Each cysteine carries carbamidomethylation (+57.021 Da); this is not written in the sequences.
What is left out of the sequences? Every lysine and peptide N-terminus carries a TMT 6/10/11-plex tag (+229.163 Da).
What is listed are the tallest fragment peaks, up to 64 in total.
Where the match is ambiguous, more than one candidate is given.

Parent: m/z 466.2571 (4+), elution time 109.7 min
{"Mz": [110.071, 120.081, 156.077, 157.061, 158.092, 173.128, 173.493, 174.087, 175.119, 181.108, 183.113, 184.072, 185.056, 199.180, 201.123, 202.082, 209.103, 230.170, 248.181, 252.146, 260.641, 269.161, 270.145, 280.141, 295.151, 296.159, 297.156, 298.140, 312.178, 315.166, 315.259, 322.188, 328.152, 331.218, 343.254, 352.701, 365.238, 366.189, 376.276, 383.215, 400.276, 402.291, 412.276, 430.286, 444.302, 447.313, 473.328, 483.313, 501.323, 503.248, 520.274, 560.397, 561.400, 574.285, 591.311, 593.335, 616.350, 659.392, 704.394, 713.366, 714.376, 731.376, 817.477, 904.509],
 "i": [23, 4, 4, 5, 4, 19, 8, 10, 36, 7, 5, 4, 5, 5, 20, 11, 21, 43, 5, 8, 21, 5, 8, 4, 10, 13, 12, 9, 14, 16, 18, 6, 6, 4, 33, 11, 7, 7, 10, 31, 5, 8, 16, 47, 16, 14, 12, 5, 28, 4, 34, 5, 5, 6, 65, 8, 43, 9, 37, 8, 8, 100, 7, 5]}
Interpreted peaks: 175.119: y_1 +R | 312.178: y_2 +H | 383.215: y_3 +A | 520.274: y_4 +H | 260.641: y_4 2+ | 591.311: y_5 +A | 296.159: y_5 2+ | 704.394: y_6 +I | 352.701: y_6 2+ | 817.477: y_7 +L | 904.509: y_8 +S | 343.254: b_1 +L | 430.286: b_2 +S | 501.323: b_3 +A | 616.350: b_4 +D | 731.376: b_5 +D | 158.092: y_1-NH3 | 295.151: y_2-NH3 | 366.189: y_3-NH3 | 503.248: y_4-NH3 | 574.285: y_5-NH3 | 412.276: b_2-H2O | 483.313: b_3-H2O | 713.366: b_5-H2O | 315.259: a_1 | 402.291: a_2 | 473.328: a_3 | 173.128: internal SL-CO | 174.087: internal NS-CO | 181.108: internal AH-CO | 183.113: internal SL-H2O | 184.072: internal NS-H2O | 201.123: internal SL | 202.082: internal NS | 209.103: internal AH | 280.141: internal AHA | 297.156: internal LNS-H2O | 315.166: internal LNS | 322.188: internal IAH | 110.071: immonium H | 230.170: cleaved tag
Likeliest peptide: LSADDLNSLIAHAHR, high
Modified residues: only the fixed ones | Molecular formula: C77[13C]4H133N24[15N]O25 | Monoisotopic mass: 1861.0009 Da | Mass error: -0.9 ppm | Share of listed intensity explained: 83% | Backbone bonds with an ion: 13 of 14 | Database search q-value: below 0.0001 | Neutral mass: 1860.999 Da | Residues whose order the peaks leave open: L6-N7

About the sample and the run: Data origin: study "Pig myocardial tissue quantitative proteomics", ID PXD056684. Derived from Sus scrofa domesticus. Sample conditions: strain: Large White; material: myocardial tissue. The proteins underwent trypsin digestion. MS instrument: Orbitrap Fusion | fragmentation: HCD.